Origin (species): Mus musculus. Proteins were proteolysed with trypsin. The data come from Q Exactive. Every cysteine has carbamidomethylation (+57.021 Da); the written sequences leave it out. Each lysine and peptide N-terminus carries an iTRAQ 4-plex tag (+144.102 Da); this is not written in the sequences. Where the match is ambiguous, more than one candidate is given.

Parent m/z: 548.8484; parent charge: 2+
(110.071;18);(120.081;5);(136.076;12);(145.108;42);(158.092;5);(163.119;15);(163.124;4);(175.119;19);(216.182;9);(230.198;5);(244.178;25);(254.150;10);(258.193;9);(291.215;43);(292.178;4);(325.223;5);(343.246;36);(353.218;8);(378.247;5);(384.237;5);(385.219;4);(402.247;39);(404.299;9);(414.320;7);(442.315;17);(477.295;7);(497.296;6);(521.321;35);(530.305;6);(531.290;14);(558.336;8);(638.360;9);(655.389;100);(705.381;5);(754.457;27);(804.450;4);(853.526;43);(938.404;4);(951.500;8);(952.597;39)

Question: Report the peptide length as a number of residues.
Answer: It has 10 residues.

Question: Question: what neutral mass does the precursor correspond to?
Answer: The expression (m/z − 1.00728) × 2 evaluates to 1095.682 Da.

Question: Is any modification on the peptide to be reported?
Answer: No, none to report.

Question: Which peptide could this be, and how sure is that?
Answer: VVVPGVVGAR, probability 0.99

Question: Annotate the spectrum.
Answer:
145.108	whole tag
158.092	y1-NH3
175.119	y1
216.182	a1
244.178	b1
254.150	int. VPG
343.246	b2
353.218	int. VVPG
384.237	y4-H2O
385.219	y4-NH3
402.247	y4
414.320	a3
442.315	b3
558.336	y6
638.360	y7-NH3
655.389	y7
754.457	y8
853.526	y9

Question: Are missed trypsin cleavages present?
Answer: No missed cleavages.

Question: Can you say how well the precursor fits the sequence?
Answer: Since the calculated m/z is 548.8516, the error works out to -5.8 ppm.

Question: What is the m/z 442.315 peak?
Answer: Ion b3 is the peak at m/z 442.315: the first 3 residues (VVV), charge 1+.

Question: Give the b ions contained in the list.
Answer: b1, b2 and b3.